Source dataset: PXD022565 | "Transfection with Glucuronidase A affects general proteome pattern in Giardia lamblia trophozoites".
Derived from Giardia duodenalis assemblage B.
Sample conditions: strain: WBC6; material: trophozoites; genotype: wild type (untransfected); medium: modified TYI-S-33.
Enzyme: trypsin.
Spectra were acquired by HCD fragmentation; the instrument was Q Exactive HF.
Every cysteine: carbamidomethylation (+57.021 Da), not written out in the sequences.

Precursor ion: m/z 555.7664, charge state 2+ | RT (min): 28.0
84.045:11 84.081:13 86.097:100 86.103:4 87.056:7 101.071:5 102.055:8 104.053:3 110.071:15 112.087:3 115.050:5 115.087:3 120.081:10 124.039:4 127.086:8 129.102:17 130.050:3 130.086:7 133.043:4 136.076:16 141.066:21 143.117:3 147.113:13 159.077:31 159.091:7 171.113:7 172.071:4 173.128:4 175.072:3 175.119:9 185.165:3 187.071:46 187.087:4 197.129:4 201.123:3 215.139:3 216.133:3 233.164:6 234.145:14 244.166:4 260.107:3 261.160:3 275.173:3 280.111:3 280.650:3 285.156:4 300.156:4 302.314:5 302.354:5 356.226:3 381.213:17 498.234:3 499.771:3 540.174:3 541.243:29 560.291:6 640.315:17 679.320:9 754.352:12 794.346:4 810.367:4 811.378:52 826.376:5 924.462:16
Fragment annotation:
84.045  immonium E-H2O
84.081  immonium K-NH3
86.097  immonium L/I
87.056  immonium N
102.055  immonium E
120.081  immonium F
129.102  y1-H2O+
130.086  y1-NH3+
133.043  immonium C(cam)
143.117  internal-LG-CO
147.113  y1+
159.077  a2+
171.113  internal-LG
172.071  internal-GN
187.071  b2+
216.133  y2-H2O+
234.145  y2+
260.107  internal-VC
285.156  internal-LGN
300.156  b3+
381.213  y3+
541.243  y4+
640.315  y5+
754.352  y6+
794.346  y7-NH3+
811.378  y7+
924.462  y8+
Candidates:
* GELGNVCFSK | 0.99
Formula: C47H75N13O16S
Monoisotopic mass: 1109.5175 Da
Error: +0.6 ppm
Measured neutral mass: 1109.518 Da